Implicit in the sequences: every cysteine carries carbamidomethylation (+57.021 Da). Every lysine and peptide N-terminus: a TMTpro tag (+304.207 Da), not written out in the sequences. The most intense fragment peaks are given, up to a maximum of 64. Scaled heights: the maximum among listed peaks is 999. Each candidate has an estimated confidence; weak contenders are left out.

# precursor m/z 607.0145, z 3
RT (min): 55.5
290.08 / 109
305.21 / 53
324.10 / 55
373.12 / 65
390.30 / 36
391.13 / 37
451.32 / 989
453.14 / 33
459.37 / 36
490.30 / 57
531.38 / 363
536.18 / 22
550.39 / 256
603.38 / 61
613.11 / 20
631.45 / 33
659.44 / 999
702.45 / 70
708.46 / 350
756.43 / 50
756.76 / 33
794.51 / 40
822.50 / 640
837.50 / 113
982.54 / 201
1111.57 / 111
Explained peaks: CE internal 290.08 | whole tag 305.21 | YC internal 324.10 | CET-18 internal 373.12 | a1 390.30 | CET internal 391.13 | y1 451.32 | YCE internal 453.14 | b2 531.38 | y2 550.39 | a3 631.45 | b3 659.44 | y4 708.46 | a4 794.51 | b4 822.50 | y5 837.50 | b5 982.54 | b6 1111.57
Shortlist:
  LLQYCETGVK (prob. 0.99)
Modifications: only the fixed ones; Chemical formula: C69[13C]14H137N15[15N]4O23S; Calculated monoisotopic mass: 1818.0207 Da; Precursor mass error: +0.6 ppm; Intensity explained: 93%; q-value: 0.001; Observed mass: 1818.022 Da; Stretches of unproven order: L1-L2, T7-G8

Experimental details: The origin of the sample is Homo sapiens. Experimental condition: run type: fraction series; extract: whole proteome (no phospho-enrichment); tmt channels: vehicle (DMSO) or ALK inhibitor (AL1), monoculture or coculture with fibroblasts, 4 replicates each; fraction: 20. Digestion: trypsin. These spectra were measured on Q Exactive.